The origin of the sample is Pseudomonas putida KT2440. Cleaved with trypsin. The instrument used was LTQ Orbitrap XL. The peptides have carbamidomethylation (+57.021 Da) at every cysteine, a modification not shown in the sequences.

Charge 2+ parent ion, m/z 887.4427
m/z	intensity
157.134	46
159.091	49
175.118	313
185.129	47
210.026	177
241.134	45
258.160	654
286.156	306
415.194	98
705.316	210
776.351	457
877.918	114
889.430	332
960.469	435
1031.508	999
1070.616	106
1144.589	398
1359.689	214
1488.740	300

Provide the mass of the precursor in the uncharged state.
First m/z − 1.00728, then × 2: 1772.871 Da.

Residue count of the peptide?
Its length is 16 residues.

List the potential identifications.
WVESQIAALASEQADR (confidence 0.99)

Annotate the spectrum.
[(157.134, "int(IA-CO)"), (159.091, "W immonium"), (175.118, "y1"), (185.129, "int(IA)"), (258.160, "a2"), (286.156, "b2"), (415.194, "b3"), (705.316, "y6"), (776.351, "y7"), (889.430, "y8"), (960.469, "y9"), (1031.508, "y10"), (1144.589, "y11"), (1359.689, "y13"), (1488.740, "y14")]

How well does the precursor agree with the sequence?
theoretical_mz=887.4419; error=+0.9 ppm.

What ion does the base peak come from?
What appears at m/z 1031.508 is y10, namely the last 10 residues (AALASEQADR), charge 1+.

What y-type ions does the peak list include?
y1, y6, y7, y8, y9, y10, y11, y13 and y14.

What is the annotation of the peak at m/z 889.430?
The signal at m/z 889.430 corresponds to y8, namely the last 8 residues (LASEQADR), charge 1+.